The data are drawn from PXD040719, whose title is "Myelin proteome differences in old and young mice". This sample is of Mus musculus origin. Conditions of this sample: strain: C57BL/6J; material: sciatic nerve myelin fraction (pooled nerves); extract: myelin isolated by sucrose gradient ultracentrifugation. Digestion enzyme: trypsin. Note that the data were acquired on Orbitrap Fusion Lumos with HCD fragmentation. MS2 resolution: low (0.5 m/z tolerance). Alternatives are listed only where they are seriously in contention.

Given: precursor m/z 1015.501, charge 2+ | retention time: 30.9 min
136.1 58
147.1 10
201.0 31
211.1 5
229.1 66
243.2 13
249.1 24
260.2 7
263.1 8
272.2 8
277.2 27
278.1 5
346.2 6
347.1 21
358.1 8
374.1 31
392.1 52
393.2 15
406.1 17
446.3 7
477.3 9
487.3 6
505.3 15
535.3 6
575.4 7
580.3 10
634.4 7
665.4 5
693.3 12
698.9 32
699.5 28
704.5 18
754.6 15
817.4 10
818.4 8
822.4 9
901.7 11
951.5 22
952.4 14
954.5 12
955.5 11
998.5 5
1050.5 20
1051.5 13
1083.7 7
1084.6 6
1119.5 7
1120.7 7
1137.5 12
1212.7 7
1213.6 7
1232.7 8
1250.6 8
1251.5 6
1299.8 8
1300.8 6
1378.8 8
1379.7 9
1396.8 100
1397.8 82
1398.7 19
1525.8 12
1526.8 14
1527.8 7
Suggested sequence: EVYLEPSEEHIEEVSLK
Match confidence: 99%
Not ruled out: none close
Modifications: none; Elemental formula: C90H140N20O33; Calculated monoisotopic mass: 2028.9892 Da; Intensity explained: 69%; Bonds covered: 16 of 16; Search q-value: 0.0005; From protein: Laminin subunit alpha-2 (Lama2, Q60675); Position in protein: 636-652; Protein's organism: Mus musculus; Measured neutral mass: 2028.987 Da
Fragment assignments:
136.1 58 imm Y
147.1 10 y1+
201.0 31 a2+
211.1 5 b2-H2O+
229.1 66 b2+
243.2 13 y2-NH3+
249.1 24 ?
260.2 7 y2+
263.1 8 ?
272.2 8 ?
277.2 27 ?
278.1 5 ?
346.2 6 ?
347.1 21 y3+
358.1 8 ?
374.1 31 b3-H2O+
392.1 52 b3+
393.2 15 b3+ M+1
406.1 17 ?
446.3 7 y4+
477.3 9 a4+
487.3 6 b4-H2O+
505.3 15 b4+
535.3 6 ?
575.4 7 y5+
580.3 10 ?
634.4 7 b5+
665.4 5 ?
693.3 12 ?
698.9 32 y12++
699.5 28 ?
704.5 18 y6+
754.6 15 y13-H2O++
817.4 10 y7+
818.4 8 ?
822.4 9 ?
901.7 11 y15++
951.5 22 y16++
952.4 14 ?
954.5 12 y8+
955.5 11 ?
998.5 5 ?
1050.5 20 ?
1051.5 13 ?
1083.7 7 y9+
1084.6 6 ?
1119.5 7 ?
1120.7 7 ?
1137.5 12 ?
1212.7 7 y10+
1213.6 7 ?
1232.7 8 ?
1250.6 8 ?
1251.5 6 ?
1299.8 8 y11+
1300.8 6 y11+ M+1
1378.8 8 y12-H2O+
1379.7 9 y12-NH3+
1396.8 100 y12+
1397.8 82 y12+ M+1
1398.7 19 ?
1525.8 12 y13+
1526.8 14 y13+ M+1
1527.8 7 ?